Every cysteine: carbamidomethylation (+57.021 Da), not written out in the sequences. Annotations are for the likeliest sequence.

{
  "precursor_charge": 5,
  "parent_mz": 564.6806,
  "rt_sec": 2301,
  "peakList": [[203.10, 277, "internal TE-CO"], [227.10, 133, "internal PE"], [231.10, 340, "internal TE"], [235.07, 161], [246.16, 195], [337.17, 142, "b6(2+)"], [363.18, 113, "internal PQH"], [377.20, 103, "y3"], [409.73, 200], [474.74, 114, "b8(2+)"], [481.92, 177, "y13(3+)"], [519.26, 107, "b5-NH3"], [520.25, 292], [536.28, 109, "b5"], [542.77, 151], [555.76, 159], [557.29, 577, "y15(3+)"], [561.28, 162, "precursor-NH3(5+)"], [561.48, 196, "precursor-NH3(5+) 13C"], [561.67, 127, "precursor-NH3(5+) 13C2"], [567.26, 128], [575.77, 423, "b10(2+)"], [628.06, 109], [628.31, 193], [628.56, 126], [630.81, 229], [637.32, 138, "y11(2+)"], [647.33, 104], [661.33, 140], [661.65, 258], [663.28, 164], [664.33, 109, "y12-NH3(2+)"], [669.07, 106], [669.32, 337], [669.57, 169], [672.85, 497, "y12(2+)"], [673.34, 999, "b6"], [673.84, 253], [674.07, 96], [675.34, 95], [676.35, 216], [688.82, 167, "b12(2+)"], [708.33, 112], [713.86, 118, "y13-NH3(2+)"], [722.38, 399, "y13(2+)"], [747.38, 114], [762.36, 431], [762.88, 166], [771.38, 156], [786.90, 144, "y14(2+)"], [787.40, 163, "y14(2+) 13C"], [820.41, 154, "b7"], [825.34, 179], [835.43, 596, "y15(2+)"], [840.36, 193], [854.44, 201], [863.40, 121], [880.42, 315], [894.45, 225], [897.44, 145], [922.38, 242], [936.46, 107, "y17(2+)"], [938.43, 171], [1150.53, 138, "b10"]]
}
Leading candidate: [Gln->pyro-Glu]-QAKPQHFQSDPEVASLPRRDGDTEK (90%)
Modifications: cyclisation to pyroglutamate on the N-terminus; Chemical formula: C120H187N37O42; Calculated mass: 2818.3634 Da; Explained intensity: 51%; Bonds covered: 10 of 24; Taxon: Homo sapiens; Precursor neutral mass: 2818.367 Da; Residues the ladder does not order: Q1-Q5, S9-D10, S15-D22, T23-K25

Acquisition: The sample comes from Homo sapiens. Sample conditions: strain: U2OS; treatment: hydroxyurea; time: 2 h; extract: His10-SUMO-2 conjugate purification (denaturing). The sample was digested using trypsin. Fragmented by HCD.